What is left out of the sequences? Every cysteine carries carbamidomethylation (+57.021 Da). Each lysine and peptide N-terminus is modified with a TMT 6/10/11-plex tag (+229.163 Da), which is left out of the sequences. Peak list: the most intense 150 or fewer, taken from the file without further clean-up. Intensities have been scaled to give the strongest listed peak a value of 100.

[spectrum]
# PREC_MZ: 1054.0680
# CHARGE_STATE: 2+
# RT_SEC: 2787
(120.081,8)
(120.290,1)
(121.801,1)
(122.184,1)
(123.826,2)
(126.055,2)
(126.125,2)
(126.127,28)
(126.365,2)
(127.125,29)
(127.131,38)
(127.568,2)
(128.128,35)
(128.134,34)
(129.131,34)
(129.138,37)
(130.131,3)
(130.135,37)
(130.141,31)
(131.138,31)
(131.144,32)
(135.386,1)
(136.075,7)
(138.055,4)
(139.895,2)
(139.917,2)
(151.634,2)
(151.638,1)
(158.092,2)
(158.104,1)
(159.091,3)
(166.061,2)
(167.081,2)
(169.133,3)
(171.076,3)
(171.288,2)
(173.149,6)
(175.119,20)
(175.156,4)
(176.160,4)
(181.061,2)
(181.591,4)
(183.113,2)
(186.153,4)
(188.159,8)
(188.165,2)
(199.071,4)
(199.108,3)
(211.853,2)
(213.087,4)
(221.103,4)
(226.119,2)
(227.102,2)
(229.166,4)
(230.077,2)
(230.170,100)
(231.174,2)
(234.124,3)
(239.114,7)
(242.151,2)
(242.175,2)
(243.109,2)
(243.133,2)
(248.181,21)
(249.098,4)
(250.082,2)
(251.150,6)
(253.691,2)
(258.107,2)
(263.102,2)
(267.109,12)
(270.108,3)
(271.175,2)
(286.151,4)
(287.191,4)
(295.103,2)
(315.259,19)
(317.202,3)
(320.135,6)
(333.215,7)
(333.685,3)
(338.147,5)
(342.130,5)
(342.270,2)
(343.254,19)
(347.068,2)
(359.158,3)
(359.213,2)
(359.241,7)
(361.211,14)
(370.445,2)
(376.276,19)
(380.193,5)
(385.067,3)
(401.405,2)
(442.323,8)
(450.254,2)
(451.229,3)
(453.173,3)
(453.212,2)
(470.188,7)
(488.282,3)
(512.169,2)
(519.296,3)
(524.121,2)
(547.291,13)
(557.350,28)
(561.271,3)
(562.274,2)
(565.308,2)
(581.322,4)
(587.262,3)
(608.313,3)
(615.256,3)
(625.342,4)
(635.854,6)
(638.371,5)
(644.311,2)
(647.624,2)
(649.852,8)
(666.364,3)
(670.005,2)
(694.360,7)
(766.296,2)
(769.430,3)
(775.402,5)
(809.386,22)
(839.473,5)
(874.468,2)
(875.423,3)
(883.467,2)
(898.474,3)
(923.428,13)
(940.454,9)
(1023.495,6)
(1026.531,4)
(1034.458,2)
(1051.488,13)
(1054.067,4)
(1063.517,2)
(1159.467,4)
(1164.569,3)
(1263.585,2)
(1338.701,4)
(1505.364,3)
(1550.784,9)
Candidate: IVDPDEQLETLHEALR
P(correct): 0.99
Competing matches: none
Monoisotopic mass: 2106.1160 Da
Intensity explained: 60%
Cleavages seen: 11 of 15
Precursor neutral mass: 2106.121 Da
Fragment ions:
230.170,cleaved tag
127.131,reporter
129.138,reporter
130.135,reporter
128.128,reporter
128.134,reporter
129.131,reporter
131.144,reporter
130.141,reporter
131.138,reporter
127.125,reporter
557.350,b3
126.127,reporter
175.119,y1
343.254,b1
315.259,a1
1550.784,y13
442.323,b2
470.188,PDEQ internal
359.241,y3
320.135,HEA-H2O internal
342.130,PDE internal
338.147,HEA internal
839.473,y7
380.193,LHE internal
1054.067,precursor++
1026.531,b7
1338.701,y11
625.342,y5
898.474,b6
769.430,b5
451.229,LHEA internal
488.282,y4
130.131,reporter
608.313,y5-NH3
158.092,y1-NH3
271.175,y2-NH3
231.174,cleaved tag isotope
126.125,reporter

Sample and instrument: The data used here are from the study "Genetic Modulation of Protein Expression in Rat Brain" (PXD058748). This sample is of Rattus norvegicus origin. Whole brain lysed in urea, Lys-C and trypsin digestion, 11-plex or 16-plex TMT labelling, offline basic reversed-phase fractionation, acidic LC-MS/MS on Orbitrap Fusion. Experimental condition: material: whole brain. Enzyme: trypsin. Note that the data were acquired on Orbitrap Fusion with HCD fragmentation.